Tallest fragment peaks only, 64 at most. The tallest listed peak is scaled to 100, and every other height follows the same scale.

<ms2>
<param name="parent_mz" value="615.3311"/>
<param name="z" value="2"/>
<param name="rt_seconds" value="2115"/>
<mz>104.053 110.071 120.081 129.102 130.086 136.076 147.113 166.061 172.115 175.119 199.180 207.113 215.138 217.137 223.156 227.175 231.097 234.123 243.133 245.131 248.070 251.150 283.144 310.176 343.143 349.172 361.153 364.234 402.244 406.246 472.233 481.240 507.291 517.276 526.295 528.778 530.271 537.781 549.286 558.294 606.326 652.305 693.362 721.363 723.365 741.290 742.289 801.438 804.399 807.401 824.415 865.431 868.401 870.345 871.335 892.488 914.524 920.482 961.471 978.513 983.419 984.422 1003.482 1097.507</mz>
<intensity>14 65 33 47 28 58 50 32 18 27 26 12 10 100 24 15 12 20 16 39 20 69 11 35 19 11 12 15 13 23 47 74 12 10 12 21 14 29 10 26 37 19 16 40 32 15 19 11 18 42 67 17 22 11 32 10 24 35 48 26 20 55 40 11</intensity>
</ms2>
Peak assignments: y1+ +K = 147.113; y2+ +Y = 310.176; y6+ = 723.365; y7+ +T = 824.415; y8+ +H = 961.471; y8++ = 481.240; y9++ +L = 537.781; b3+ +[Acetyl]-ILH = 406.246; b4+ +T = 507.291; b6+ +GE = 693.362; b7+ +N = 807.401; b8+ +L = 920.482; y1-H2O+ = 129.102; y1-NH3+ = 130.086; y8-H2O++ = 472.233; y9-H2O++ = 528.778; a8+ = 892.488; parent-H2O++ = 606.326; int LH-CO = 223.156; int LH = 251.150; imm. H = 110.071; imm. Y = 136.076
Ranked matches:
1. [Acetyl]-ILHTGENLYK (40%)
2. [Acetyl]-IIHTGENLYK (40%)
3. anything else (20%)
The I/L forms fit the peaks equally well.
Observed mass: 1228.648 Da

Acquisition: The sample: run type: standard; material: synthetic tryptic peptide pool. Instrument: Orbitrap Fusion ETD (fragmentation by HCD). The peptides are synthetic standards.